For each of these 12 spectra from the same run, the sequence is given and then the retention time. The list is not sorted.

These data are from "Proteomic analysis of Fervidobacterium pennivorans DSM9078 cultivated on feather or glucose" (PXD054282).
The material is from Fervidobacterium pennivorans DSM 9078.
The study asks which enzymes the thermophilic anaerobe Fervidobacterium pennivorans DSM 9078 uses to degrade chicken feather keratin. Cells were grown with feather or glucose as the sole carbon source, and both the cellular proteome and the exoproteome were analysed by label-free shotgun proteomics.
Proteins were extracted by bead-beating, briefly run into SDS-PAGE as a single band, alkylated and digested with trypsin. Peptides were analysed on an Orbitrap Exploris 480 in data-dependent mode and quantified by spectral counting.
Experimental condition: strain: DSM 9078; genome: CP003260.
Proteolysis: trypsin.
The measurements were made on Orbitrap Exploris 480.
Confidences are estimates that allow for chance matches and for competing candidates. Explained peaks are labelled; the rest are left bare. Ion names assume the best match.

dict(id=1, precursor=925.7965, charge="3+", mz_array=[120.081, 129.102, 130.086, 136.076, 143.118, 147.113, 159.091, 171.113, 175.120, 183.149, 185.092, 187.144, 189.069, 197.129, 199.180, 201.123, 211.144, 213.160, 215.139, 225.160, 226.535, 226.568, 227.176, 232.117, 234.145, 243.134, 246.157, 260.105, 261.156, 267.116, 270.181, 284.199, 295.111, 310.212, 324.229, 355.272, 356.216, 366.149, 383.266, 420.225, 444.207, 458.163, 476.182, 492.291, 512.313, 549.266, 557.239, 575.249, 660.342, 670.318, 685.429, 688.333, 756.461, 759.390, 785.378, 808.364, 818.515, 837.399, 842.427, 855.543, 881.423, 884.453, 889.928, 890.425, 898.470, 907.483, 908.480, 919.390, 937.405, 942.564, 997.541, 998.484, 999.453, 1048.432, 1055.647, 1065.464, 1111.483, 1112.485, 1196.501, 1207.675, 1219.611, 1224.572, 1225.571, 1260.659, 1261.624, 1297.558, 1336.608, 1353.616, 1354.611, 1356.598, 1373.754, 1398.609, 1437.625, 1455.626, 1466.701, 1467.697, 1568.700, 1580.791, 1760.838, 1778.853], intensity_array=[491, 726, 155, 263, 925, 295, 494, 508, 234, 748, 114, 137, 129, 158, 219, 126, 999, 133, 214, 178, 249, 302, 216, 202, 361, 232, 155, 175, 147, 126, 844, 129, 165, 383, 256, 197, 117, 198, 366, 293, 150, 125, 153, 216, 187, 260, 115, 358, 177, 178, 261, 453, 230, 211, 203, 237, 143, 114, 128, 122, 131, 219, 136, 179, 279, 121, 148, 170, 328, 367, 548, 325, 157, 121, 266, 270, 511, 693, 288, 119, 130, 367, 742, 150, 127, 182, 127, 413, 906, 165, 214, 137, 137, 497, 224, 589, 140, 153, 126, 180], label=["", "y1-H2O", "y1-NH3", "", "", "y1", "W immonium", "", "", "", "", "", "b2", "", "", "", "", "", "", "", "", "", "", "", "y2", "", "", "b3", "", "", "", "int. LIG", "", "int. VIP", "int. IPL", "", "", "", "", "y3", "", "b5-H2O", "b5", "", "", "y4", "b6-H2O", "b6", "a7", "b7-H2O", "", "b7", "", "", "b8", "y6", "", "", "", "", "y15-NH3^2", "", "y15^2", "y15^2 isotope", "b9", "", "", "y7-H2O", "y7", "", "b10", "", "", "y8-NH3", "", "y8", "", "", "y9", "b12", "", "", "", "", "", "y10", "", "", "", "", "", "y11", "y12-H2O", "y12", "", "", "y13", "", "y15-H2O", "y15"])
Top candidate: MGATDVIPLVPLIGTTMQEC(cam)VEWSK - 0.99
RT: 99.4 min

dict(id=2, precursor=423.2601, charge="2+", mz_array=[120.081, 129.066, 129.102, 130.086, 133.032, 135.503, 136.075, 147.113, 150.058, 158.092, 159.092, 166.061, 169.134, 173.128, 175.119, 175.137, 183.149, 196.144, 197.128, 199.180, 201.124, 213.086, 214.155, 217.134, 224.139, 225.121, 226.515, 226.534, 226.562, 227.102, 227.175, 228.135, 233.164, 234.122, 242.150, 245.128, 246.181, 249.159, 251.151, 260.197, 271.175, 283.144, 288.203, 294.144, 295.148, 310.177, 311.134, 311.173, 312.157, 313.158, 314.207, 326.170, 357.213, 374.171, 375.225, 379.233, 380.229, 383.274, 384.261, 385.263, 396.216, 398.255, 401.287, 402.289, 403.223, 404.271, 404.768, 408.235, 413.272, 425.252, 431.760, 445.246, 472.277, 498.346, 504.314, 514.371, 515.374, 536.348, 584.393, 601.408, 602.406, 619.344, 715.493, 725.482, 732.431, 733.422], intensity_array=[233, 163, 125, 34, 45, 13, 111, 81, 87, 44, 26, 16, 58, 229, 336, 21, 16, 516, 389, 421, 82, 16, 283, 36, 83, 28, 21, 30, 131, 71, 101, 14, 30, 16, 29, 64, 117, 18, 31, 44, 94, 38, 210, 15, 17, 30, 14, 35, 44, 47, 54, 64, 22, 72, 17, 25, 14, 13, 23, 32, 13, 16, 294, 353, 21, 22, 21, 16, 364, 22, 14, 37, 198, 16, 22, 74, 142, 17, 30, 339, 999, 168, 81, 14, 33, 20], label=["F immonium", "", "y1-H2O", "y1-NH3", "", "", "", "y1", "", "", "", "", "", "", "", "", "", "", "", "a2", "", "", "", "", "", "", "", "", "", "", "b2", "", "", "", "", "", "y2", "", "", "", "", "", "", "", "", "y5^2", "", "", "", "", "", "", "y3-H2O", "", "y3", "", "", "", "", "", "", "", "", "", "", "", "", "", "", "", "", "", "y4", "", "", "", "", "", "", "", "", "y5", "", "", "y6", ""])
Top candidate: LIFPEVK - 0.99
RT: 62.3 min

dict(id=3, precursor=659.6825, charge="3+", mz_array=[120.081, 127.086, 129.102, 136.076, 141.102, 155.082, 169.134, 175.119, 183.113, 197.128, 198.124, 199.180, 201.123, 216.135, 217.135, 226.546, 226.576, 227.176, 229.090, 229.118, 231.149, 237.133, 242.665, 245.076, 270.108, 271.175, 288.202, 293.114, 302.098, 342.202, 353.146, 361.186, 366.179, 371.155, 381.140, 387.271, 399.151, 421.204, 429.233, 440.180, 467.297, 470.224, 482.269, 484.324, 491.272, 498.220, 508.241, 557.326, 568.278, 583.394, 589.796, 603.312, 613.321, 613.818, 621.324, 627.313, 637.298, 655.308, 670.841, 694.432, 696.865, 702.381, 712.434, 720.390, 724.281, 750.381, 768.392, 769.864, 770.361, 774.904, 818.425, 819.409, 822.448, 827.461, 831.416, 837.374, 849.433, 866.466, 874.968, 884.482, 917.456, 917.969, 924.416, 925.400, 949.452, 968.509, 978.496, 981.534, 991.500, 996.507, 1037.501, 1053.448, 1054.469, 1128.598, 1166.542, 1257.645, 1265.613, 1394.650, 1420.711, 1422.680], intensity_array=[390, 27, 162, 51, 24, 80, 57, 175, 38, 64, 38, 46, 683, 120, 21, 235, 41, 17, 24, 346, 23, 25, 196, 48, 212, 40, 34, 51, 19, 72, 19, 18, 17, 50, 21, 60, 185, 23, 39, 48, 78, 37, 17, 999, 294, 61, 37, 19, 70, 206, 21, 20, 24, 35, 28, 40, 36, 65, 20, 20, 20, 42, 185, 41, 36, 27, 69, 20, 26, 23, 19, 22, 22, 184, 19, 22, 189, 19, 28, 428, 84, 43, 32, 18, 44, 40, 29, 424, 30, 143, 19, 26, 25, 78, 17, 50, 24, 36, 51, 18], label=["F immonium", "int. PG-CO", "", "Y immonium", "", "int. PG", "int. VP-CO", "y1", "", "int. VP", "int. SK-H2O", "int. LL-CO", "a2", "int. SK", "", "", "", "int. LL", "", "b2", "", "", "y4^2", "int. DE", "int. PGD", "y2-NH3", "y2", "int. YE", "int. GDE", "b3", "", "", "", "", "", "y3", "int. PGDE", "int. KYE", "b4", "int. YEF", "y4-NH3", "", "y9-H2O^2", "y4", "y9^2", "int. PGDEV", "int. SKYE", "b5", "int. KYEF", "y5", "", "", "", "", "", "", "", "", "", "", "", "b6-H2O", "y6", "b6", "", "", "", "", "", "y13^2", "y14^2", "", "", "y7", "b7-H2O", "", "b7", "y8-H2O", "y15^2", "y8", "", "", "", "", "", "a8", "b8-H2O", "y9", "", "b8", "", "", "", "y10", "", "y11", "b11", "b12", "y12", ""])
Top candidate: DLLSKYEFPGDEVPVIR - 0.99
RT: 86.4 min

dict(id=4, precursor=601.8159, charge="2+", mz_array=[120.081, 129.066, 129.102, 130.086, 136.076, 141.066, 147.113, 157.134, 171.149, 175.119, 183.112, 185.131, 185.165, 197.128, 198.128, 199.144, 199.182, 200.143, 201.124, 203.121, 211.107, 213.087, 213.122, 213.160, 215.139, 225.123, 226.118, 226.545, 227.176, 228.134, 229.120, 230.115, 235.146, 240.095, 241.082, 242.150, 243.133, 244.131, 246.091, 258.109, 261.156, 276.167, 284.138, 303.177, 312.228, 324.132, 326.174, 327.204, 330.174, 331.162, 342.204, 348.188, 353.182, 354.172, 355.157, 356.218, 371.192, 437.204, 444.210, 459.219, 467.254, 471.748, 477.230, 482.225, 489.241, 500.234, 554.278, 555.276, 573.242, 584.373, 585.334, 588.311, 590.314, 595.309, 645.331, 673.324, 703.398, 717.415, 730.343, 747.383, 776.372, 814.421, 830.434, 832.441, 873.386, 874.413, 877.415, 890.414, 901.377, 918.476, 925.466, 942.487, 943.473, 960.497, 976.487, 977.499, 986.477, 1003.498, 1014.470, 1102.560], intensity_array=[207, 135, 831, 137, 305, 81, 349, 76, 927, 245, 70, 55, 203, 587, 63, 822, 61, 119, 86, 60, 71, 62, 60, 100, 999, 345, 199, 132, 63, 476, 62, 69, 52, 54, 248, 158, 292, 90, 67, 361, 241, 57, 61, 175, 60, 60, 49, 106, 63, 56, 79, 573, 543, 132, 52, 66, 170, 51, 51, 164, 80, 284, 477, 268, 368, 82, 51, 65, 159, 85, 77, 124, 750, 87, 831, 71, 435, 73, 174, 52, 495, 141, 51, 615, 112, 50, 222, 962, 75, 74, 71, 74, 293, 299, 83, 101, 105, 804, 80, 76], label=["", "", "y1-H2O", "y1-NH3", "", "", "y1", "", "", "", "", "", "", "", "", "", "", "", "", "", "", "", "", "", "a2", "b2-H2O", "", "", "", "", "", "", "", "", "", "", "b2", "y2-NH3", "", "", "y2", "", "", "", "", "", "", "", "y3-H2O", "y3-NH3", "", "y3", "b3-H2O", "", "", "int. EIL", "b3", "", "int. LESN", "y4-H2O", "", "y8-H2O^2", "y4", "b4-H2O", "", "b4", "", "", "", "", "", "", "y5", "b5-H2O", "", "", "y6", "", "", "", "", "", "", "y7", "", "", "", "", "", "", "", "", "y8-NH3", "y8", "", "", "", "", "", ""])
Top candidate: ELQEILESNK - 0.99
Looks chimeric with: VVINMGVGEGAR, charge 2, m/z 601.32; its peaks: y1 175.119, b2 199.144, y3 303.177, b3 312.228, y5 489.241, y6 588.311, y7 645.331, y8 776.372, y9 890.414, y10 1003.498, y11 1102.560
RT: 49.4 min

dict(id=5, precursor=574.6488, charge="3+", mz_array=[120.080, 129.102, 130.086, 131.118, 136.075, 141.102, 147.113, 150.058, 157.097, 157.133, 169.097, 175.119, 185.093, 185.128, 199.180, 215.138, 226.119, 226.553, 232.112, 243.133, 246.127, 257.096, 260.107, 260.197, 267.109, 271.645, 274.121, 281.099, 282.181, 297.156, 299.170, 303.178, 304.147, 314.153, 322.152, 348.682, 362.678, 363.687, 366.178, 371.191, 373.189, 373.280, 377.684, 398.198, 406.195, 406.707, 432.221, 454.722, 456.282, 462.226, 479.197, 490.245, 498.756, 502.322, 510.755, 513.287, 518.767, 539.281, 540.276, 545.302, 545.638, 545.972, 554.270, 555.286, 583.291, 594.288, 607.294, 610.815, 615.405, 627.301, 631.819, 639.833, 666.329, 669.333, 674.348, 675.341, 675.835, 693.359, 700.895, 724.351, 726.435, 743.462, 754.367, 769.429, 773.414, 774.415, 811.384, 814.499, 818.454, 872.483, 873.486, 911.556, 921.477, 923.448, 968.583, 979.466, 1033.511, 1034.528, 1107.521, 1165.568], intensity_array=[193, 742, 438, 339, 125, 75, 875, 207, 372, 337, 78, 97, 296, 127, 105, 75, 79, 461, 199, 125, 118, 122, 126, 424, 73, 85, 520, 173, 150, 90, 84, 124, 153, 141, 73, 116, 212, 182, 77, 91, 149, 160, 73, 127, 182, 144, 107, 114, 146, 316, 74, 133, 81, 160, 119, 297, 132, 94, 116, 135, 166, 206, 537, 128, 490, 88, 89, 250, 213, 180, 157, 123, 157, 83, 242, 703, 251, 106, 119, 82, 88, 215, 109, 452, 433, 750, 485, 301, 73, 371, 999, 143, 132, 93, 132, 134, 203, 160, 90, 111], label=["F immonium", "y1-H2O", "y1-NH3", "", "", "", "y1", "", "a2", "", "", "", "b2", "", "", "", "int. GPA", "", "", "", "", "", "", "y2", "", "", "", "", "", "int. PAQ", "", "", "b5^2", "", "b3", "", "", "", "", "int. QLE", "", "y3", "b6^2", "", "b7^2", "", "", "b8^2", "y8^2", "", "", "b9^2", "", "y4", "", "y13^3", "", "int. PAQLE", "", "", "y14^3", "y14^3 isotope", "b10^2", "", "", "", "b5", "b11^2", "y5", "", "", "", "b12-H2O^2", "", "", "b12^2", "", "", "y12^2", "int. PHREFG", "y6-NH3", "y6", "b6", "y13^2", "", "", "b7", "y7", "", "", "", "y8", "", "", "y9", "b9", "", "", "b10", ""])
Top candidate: SPHREFGPAQLEILK - 0.99
Looks chimeric with: IC(cam)VVEIEGAR, charge 2, m/z 573.30; its peaks: y1 175.119, b2 274.121, y3 303.178, b3 373.189, y4 432.221, y5 545.302, y6 674.348, y7 773.414, y8 872.483
RT: 51.6 min

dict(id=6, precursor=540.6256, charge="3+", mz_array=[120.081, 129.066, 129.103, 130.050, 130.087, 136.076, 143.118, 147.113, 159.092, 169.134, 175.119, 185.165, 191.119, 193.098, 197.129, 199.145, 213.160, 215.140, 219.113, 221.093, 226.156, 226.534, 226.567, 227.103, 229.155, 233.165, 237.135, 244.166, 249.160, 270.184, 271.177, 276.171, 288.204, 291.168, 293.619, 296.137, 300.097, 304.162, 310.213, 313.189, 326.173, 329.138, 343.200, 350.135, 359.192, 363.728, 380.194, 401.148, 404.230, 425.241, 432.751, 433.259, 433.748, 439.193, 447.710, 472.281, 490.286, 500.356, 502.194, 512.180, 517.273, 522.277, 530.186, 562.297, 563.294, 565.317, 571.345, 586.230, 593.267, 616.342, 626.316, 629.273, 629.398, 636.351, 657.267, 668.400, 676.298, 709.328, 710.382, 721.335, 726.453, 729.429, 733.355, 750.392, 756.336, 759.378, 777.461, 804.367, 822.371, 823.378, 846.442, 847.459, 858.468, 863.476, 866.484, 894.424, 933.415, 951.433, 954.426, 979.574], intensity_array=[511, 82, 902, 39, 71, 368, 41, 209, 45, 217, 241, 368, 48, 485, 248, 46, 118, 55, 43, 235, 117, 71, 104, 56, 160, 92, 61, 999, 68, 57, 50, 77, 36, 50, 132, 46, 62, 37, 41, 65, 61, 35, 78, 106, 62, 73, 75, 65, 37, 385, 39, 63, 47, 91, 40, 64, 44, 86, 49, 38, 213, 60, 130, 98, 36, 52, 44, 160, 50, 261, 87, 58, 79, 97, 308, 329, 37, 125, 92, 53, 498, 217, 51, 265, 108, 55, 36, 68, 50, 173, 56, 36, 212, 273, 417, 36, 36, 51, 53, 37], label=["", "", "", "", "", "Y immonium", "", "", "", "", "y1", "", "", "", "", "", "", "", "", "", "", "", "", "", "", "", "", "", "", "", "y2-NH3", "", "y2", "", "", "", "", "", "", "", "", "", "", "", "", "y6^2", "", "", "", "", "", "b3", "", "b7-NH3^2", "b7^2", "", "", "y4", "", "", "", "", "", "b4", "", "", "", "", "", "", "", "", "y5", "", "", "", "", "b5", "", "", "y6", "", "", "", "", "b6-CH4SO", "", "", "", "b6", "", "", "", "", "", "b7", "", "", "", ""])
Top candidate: RLYEM(ox)NAPEVIIR - 0.99
Looks chimeric with: HVSDM(ox)AVLNANYLR, charge 3, m/z 540.27; its peaks: b2 237.135, b5 586.230, y5 636.351, b6 657.267, y6 750.392, b7 756.336, y7 863.476
RT: 47.5 min

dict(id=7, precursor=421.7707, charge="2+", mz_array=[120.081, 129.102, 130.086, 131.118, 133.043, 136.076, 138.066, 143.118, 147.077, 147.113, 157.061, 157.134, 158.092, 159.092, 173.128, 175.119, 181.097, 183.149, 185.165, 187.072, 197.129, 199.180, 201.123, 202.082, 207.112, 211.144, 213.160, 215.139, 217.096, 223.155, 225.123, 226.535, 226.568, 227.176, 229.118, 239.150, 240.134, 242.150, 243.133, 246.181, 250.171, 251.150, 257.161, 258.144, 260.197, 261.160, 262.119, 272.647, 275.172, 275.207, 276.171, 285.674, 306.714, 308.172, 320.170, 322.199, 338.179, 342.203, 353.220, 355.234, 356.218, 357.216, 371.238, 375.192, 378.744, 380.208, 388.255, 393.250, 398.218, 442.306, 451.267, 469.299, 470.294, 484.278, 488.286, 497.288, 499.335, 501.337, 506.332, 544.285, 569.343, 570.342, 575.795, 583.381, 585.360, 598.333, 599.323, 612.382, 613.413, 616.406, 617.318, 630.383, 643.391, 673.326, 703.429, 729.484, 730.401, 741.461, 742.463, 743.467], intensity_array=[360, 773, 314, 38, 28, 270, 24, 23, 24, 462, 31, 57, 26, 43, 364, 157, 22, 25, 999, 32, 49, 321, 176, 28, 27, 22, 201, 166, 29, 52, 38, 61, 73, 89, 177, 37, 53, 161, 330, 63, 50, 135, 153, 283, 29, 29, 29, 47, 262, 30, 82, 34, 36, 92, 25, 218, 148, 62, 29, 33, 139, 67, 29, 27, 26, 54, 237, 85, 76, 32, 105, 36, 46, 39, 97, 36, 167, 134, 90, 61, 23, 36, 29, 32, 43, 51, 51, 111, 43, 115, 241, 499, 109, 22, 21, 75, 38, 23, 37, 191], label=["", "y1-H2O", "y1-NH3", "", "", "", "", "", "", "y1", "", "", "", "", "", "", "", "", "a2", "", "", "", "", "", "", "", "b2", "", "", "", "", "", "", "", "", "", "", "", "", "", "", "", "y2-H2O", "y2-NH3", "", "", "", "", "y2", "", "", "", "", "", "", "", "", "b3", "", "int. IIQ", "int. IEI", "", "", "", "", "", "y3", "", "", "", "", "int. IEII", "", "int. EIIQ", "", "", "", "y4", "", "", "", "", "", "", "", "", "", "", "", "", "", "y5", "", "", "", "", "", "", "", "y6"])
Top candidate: VIEIIQK - 0.99
RT: 39.9 min

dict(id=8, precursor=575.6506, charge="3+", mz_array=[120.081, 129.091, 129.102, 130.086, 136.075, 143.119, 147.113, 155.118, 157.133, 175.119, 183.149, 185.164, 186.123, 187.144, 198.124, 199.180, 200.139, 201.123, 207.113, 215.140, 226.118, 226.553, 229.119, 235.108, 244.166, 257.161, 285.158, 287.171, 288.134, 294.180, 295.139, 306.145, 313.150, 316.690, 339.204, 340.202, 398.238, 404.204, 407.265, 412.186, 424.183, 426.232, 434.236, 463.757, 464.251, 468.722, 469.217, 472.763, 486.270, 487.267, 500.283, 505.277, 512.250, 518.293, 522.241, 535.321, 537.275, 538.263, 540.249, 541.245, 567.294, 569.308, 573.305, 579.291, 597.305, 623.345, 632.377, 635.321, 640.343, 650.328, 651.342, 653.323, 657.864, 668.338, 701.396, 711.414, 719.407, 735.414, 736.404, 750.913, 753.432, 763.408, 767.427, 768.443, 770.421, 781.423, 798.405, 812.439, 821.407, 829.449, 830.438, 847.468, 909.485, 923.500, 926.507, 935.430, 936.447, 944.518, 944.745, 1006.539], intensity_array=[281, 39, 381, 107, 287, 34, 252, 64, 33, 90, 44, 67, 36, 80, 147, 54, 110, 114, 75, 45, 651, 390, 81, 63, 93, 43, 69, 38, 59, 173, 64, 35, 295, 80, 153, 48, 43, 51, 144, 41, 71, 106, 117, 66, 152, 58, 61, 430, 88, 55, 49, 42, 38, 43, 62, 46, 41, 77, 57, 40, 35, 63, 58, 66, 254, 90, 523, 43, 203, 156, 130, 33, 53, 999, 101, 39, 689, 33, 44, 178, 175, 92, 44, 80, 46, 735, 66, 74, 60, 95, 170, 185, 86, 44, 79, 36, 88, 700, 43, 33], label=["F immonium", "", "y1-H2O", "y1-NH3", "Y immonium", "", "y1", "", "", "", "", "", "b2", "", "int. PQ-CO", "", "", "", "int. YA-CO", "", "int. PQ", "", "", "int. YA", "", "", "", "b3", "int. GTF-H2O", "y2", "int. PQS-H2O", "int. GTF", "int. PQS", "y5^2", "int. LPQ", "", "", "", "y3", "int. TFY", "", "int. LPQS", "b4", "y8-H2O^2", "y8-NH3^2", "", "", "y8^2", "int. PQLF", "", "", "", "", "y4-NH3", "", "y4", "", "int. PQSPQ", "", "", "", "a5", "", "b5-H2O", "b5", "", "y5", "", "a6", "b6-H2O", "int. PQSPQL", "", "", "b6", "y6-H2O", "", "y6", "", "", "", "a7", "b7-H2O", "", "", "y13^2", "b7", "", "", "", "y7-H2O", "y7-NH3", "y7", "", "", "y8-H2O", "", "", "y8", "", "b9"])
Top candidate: KGTFYALPQSPQLFK - 0.99
RT: 69.5 min

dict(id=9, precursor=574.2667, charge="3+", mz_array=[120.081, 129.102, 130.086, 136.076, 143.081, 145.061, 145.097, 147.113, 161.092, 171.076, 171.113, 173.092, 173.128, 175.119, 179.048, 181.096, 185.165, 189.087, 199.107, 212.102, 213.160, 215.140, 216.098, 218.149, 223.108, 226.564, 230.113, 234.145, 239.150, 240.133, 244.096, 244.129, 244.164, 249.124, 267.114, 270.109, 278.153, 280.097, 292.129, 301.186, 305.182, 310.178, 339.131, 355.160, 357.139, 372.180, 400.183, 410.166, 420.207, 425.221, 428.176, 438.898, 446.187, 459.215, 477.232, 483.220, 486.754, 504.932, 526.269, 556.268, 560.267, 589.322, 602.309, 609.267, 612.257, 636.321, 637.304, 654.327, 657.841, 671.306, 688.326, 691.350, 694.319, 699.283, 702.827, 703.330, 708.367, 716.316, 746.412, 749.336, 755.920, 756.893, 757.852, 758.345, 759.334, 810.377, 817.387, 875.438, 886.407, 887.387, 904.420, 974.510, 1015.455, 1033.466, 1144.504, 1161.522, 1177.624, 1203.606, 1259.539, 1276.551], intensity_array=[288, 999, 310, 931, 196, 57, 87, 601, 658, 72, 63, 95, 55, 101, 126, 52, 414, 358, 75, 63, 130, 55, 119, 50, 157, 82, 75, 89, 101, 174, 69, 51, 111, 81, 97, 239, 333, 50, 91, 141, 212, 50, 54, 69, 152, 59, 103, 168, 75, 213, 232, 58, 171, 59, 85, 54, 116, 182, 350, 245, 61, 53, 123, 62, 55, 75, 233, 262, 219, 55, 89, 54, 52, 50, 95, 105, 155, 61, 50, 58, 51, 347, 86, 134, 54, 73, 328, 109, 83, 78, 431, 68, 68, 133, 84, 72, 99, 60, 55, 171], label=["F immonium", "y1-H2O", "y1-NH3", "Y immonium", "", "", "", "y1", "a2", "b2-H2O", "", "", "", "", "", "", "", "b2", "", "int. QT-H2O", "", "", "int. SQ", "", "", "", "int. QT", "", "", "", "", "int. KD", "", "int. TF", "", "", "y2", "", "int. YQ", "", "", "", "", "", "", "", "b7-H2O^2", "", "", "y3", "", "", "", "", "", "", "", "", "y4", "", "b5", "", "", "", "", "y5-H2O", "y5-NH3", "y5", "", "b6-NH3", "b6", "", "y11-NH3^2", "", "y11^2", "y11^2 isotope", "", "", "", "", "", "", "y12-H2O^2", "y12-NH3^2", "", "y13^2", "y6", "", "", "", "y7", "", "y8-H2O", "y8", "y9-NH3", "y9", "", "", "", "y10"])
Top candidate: TSQKDQESYQTFMK - 0.99
RT: 33.8 min

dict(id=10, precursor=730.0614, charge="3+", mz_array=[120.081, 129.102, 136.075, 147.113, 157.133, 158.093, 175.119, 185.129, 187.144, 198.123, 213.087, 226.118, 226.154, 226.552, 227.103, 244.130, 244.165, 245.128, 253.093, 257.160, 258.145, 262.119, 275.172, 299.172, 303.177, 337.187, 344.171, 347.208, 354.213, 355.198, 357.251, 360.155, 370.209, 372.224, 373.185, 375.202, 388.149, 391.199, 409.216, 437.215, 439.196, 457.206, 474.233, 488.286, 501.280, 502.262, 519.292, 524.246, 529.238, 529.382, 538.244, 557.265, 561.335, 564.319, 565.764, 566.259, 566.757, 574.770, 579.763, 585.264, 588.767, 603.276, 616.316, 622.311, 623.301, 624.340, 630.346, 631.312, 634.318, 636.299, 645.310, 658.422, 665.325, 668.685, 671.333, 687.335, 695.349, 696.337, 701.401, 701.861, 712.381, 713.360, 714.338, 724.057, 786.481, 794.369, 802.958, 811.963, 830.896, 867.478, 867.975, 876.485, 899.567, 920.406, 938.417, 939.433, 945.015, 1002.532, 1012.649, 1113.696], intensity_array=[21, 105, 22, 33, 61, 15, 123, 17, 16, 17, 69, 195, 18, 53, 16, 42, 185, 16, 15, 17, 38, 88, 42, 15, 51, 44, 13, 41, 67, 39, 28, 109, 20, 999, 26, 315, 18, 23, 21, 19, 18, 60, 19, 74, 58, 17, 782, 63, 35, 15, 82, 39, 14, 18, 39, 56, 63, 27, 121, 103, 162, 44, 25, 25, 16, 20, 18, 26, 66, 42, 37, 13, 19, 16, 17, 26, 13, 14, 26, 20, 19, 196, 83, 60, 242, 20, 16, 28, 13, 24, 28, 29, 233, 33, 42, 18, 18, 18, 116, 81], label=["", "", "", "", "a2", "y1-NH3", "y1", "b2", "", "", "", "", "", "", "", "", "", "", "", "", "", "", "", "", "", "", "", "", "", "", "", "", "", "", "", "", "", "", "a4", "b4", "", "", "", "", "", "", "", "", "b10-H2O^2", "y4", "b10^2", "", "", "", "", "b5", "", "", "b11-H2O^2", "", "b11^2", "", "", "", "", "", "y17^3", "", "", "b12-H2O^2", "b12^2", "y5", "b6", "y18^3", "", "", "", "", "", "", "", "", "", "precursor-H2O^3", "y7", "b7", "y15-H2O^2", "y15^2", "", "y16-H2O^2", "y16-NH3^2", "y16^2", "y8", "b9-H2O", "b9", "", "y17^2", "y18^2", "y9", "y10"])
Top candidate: ALDHEVEGSHTIIGAEILKR - 0.99
RT: 49.8 min

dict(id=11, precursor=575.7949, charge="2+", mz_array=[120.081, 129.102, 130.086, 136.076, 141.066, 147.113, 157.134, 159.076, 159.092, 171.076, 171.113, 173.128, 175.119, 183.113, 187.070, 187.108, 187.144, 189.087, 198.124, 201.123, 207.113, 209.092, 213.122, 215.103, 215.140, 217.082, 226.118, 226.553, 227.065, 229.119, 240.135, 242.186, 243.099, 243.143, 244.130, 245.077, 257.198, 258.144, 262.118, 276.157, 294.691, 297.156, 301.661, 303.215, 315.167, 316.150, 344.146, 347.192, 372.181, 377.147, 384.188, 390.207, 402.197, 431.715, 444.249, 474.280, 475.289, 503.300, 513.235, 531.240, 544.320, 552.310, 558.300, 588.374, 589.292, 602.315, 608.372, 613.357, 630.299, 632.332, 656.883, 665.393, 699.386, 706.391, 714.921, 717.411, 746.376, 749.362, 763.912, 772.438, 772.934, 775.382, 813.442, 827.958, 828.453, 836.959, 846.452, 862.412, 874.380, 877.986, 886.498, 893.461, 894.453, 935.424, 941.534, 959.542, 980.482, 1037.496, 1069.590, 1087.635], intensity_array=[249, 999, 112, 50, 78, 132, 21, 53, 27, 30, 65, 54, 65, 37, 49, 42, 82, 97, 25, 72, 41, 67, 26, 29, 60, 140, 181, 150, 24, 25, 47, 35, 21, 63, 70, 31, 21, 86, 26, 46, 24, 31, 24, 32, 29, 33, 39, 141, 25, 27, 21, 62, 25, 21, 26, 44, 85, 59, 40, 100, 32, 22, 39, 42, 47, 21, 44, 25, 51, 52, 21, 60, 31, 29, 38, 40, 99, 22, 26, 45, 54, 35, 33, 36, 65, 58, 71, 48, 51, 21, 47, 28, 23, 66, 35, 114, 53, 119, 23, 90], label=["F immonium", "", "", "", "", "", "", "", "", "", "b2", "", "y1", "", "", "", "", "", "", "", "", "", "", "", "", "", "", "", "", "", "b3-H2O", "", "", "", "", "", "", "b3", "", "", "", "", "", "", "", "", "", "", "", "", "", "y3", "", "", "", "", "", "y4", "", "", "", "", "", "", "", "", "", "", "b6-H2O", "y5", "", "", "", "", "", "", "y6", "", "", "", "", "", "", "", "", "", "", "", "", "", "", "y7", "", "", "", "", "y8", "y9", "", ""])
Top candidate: IGSFNEISQR - 0.99
RT: 41.9 min

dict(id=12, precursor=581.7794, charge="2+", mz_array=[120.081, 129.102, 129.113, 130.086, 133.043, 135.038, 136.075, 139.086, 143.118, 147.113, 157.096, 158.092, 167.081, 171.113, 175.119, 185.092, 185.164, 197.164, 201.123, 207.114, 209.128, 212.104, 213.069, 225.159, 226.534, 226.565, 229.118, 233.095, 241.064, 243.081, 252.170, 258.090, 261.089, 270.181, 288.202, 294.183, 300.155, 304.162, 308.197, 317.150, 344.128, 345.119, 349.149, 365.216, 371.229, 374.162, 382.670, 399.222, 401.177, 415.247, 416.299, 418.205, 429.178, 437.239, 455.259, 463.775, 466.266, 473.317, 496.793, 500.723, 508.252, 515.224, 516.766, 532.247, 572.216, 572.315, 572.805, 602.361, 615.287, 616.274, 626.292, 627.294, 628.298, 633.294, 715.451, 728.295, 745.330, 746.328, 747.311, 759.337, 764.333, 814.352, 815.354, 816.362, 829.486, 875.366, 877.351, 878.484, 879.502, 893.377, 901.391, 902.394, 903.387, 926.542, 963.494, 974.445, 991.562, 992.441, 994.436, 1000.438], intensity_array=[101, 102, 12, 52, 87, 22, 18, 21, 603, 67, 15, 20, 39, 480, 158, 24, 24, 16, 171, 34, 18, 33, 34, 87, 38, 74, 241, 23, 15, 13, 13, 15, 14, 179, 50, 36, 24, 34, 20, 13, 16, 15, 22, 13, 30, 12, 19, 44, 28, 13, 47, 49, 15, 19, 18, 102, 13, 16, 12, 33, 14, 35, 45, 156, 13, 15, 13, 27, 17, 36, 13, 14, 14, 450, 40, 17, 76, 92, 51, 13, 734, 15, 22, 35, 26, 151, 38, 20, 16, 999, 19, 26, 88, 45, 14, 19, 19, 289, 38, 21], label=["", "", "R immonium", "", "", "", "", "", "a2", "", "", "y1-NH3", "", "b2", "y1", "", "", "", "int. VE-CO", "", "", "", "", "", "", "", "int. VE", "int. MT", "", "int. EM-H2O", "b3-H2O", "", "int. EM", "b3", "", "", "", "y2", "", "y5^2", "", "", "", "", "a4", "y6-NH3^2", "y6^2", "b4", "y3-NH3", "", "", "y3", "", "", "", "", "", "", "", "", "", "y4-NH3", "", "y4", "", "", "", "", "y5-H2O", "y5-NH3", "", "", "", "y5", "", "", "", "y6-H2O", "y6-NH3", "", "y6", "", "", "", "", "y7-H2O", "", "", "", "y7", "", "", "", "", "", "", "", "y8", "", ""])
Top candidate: GLVEMTNNER - 0.99
RT: 33.3 min